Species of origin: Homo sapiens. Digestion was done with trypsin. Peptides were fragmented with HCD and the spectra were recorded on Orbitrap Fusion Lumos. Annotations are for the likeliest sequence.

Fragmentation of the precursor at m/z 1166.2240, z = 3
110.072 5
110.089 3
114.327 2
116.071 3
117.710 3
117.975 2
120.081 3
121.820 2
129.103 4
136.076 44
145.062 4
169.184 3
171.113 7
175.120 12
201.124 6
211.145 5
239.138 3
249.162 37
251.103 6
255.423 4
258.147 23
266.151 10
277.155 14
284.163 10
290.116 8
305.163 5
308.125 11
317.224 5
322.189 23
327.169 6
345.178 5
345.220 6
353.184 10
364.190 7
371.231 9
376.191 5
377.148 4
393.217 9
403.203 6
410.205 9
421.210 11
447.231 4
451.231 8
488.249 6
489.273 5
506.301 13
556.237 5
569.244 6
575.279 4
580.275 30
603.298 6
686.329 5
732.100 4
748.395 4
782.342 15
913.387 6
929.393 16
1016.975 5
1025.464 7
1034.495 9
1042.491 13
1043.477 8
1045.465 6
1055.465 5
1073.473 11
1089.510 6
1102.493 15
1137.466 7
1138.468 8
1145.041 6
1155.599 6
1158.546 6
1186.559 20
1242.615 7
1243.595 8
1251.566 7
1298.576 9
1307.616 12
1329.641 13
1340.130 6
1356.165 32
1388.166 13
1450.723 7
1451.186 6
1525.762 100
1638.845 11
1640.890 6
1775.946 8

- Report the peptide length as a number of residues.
  The peptide has 31 residues.

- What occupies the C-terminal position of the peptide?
  R (arginine).

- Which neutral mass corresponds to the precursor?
  3495.650 Da, from (m/z − 1.00728) × 3.

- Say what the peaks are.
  {"175.120": "y1 +R", "322.189": "y2 +F", "451.231": "y3 +E", "580.275": "y4 +E", "782.342": "y6 +SD", "1042.491": "y8 +LF", "1242.615": "y10 +SL", "1329.641": "y11 +S", "1525.762": "y13 +PV", "1638.845": "y14 +L", "1388.166": "y24^2", "277.155": "b2 +LY", "364.190": "b3 +S", "421.210": "b4 +G", "305.163": "y2-NH3", "1025.464": "y8-NH3", "1356.165": "y24-CH4SO^2", "403.203": "b4-H2O", "249.162": "a2", "393.217": "a4", "145.062": "int SG", "171.113": "int GL", "201.124": "int LS", "211.145": "int LP", "251.103": "int YS", "258.147": "int SGL", "266.151": "int PPA", "284.163": "int PVS", "290.116": "int YSG-H2O", "308.125": "int YSG", "345.178": "int SGLS", "353.184": "int PPAS", "110.072": "immonium H", "120.081": "immonium F", "136.076": "immonium Y"}

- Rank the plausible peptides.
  {"LYSGLSTPPASYSM(ox)YSHLPVSSLLFSDEEFR": 0.90}

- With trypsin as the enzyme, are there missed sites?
  None were missed.

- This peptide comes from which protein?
  B-cell lymphoma 6 protein (BCL6, P41182), residues 184 to 214.

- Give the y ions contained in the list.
  y1, y2, y3, y4, y6, y8, y10, y11, y13, y14 and y24.